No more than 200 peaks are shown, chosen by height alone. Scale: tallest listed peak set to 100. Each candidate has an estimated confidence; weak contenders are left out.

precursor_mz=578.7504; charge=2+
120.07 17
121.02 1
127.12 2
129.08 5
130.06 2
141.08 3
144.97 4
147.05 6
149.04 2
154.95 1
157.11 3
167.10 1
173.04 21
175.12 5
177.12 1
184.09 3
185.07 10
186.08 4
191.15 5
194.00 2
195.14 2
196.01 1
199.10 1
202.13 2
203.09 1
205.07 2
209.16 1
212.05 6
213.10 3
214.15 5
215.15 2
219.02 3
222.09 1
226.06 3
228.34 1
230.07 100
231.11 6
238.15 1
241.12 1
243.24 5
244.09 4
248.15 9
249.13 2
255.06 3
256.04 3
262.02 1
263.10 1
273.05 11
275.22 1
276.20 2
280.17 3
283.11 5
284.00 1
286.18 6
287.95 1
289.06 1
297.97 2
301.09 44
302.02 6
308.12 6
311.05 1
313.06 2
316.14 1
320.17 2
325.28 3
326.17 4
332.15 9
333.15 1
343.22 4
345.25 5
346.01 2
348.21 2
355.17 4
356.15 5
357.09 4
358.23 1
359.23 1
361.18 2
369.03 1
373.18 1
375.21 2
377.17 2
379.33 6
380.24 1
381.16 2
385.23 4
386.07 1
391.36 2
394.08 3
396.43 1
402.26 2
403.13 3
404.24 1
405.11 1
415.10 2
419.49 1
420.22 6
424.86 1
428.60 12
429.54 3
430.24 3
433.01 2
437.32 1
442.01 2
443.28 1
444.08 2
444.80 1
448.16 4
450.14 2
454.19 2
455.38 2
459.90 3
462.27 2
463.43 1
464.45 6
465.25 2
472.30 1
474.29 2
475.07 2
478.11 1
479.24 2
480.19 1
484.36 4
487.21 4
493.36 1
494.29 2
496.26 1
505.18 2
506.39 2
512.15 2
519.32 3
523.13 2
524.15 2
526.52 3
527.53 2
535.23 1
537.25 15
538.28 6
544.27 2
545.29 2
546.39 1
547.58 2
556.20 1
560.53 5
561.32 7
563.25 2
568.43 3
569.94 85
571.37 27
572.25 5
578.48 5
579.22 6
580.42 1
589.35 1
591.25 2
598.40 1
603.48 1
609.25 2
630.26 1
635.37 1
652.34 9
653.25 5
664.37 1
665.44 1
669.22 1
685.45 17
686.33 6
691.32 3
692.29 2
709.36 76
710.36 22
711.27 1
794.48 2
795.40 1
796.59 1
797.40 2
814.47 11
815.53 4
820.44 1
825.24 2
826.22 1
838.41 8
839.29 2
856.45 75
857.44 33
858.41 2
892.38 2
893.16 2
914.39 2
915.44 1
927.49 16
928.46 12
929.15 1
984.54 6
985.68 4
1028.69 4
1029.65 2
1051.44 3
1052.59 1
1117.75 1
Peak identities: 147.05 = y1+ +K | 248.15 = y2+ +T | 379.33 = y3+ +M | 537.25 = y5+ +GT | 652.34 = y6+ +D | 709.36 = y7+ +G | 856.45 = y8+ +F | 428.60 = y8++ | 927.49 = y9+ +A | 173.04 = b2+ +DG | 230.07 = b3+ +G | 301.09 = b4+ +A | 448.16 = b5+ +F | 129.08 = y1-H2O+ | 462.27 = y4-H2O+ | 691.32 = y7-H2O+ | 838.41 = y8-H2O+ | 212.05 = b3-H2O+ | 283.11 = b4-H2O+ | 430.24 = b5-H2O+ | 487.21 = b6-H2O+ | 144.97 = a2+ | 273.05 = a4+ | 420.22 = a5+ | 569.94 = p-H2O++ | 120.07 = immonium F | 380.24 = y3+ isotope | 538.28 = y5+ isotope | 653.25 = y6+ isotope | 710.36 = y7+ isotope | 839.29 = y8-H2O+ isotope | 857.44 = y8+ isotope | 928.46 = y9+ isotope
Suggested sequence: DGGAFGDGTMTK (very high)
Mods: none | Formula: C47H73N13O19S | Calculated mass: 1155.4866 Da | Explained intensity: 59% | Bonds covered: 9 of 11 | From protein: Cellulosome anchoring protein cohesin region (Ccel_0728, B8I7V0) | Location: 695-706 | Organism: Ruminiclostridium cellulolyticum | Observed mass: 1155.486 Da

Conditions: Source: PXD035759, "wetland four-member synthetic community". Experimental condition: organism: Ruminiclostridium cellulolyticum + Desulfovibrio vulgaris + Methanospirillum hungatei + Methanosaeta concilii; strain: H10 + Hildenborough + JF-1 + GP6; material: cells (quad-culture cell pellet); medium: modified VM medium with 10 g/L cellulose. Protease used: trypsin. Recorded with HCD fragmentation (instrument: LTQ Orbitrap Elite). MS2 resolution: low (0.5 m/z tolerance).